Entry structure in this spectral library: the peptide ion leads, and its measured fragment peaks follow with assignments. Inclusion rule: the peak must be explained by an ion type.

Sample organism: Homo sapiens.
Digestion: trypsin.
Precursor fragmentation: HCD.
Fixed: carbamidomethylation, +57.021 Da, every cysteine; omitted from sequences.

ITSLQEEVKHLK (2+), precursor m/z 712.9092
pic 129.10 intensité 19 <y1-H2O+>
pic 130.09 intensité 7 <y1-NH3+>
pic 147.11 intensité 24 <y1+>
pic 173.13 intensité 14 <SL-CO internal>
pic 187.14 intensité 41 <a2+>
pic 197.13 intensité 15 <b2-H2O+>
pic 201.12 intensité 9 <SL internal>
pic 215.14 intensité 43 <b2+>
pic 242.15 intensité 6 <LQ internal>
pic 251.15 intensité 9 <HL internal>
pic 260.20 intensité 27 <y2+>
pic 284.16 intensité 69 <b3-H2O+>
pic 302.17 intensité 19 <b3+>
pic 329.18 intensité 7 <SLQ internal>
pic 379.24 intensité 8 <y3-H2O+>
pic 387.26 intensité 10 <a4+>
pic 397.25 intensité 63 <y3+>
pic 415.26 intensité 7 <b4+>
pic 430.23 intensité 7 <TSLQ internal>
pic 496.78 intensité 9 <y8-H2O++>
pic 497.27 intensité 10 <y8-NH3++>
pic 505.79 intensité 10 <y8++>
pic 525.35 intensité 25 <y4+>
pic 543.31 intensité 8 <b5+>
pic 562.33 intensité 29 <y9++>
pic 583.32 intensité 11 <b10++>
pic 596.84 intensité 15 <y10-H2O++>
pic 597.33 intensité 10 <y10-NH3++>
pic 605.84 intensité 100 <y10++>
pic 624.42 intensité 18 <y5+>
pic 639.86 intensité 19 <b11++>
pic 647.86 intensité 10 <y11-NH3++>
pic 656.37 intensité 95 <y11++>
pic 672.35 intensité 5 <b6+>
pic 753.46 intensité 26 <y6+>
pic 801.39 intensité 8 <b7+>
pic 882.50 intensité 59 <y7+>
pic 900.47 intensité 6 <b8+>
pic 992.55 intensité 13 <y8-H2O+>
pic 993.54 intensité 26 <y8-NH3+>
pic 1010.56 intensité 55 <y8+>
pic 1123.65 intensité 19 <y9+>
pic 1147.61 intensité 24 <b10-H2O+>
pic 1210.68 intensité 60 <y10+>
pic 1278.71 intensité 12 <b11+>
pic 1311.72 intensité 10 <y11+>
Conf.: 99%

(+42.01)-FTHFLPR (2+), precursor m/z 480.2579
pic 110.07 intensité 48 <imm(H)>
pic 120.08 intensité 23 <imm(F)>
pic 157.11 intensité 3 <y1-H2O+>
pic 162.09 intensité 14 <a1+>
pic 175.12 intensité 17 <y1+>
pic 239.11 intensité 19 <TH internal>
pic 255.15 intensité 15 <y2-NH3+>
pic 272.17 intensité 26 <y2+>
pic 335.19 intensité 45 <y5++>
pic 385.25 intensité 25 <y3+>
pic 385.72 intensité 14 <y6++>
pic 410.18 intensité 5 <b3-H2O+>
pic 428.19 intensité 8 <b3+>
pic 471.25 intensité 8 <prec-H2O++>
pic 532.32 intensité 100 <y4+>
pic 575.26 intensité 6 <b4+>
pic 669.38 intensité 39 <y5+>
pic 770.43 intensité 6 <y6+>
Conf.: 99%

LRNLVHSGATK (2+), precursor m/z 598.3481
pic 110.07 intensité 51 <imm(H)>
pic 129.10 intensité 43 <y1-H2O+>
pic 130.09 intensité 22 <y1-NH3+>
pic 147.11 intensité 38 <y1+>
pic 216.10 intensité 8 <SGA internal>
pic 225.10 intensité 16 <HS internal>
pic 230.15 intensité 17 <y2-H2O+>
pic 248.16 intensité 49 <y2+>
pic 253.16 intensité 25 <b2-NH3+>
pic 270.19 intensité 13 <b2+>
pic 317.14 intensité 8 <SGAT internal>
pic 319.20 intensité 17 <y3+>
pic 353.16 intensité 8 <HSGA internal>
pic 367.23 intensité 33 <b6++>
pic 376.22 intensité 34 <y4+>
pic 384.23 intensité 8 <b3+>
pic 401.74 intensité 10 <b7-H2O++>
pic 410.74 intensité 22 <b7++>
pic 430.25 intensité 57 <b8-H2O++>
pic 439.25 intensité 84 <b8++>
pic 445.24 intensité 9 <y5-H2O+>
pic 463.25 intensité 66 <y5+>
pic 465.77 intensité 15 <b9-H2O++>
pic 469.32 intensité 13 <a4+>
pic 474.77 intensité 89 <b9++>
pic 497.32 intensité 18 <b4+>
pic 516.29 intensité 55 <b10-H2O++>
pic 525.29 intensité 29 <b10++>
pic 568.39 intensité 33 <a5+>
pic 582.30 intensité 15 <y6-H2O+>
pic 589.34 intensité 100 <prec-H2O++>
pic 596.39 intensité 93 <b5+>
pic 600.31 intensité 41 <y6+>
pic 699.38 intensité 12 <y7+>
pic 705.45 intensité 25 <a6+>
pic 716.42 intensité 7 <b6-NH3+>
pic 733.44 intensité 69 <b6+>
pic 792.48 intensité 8 <a7+>
pic 820.48 intensité 15 <b7+>
pic 877.50 intensité 22 <b8+>
pic 920.54 intensité 42 <a9+>
pic 926.50 intensité 18 <y9+>
pic 948.53 intensité 37 <b9+>
pic 1021.59 intensité 11 <a10+>
pic 1031.57 intensité 14 <b10-H2O+>
pic 1049.59 intensité 9 <b10+>
Conf.: 99%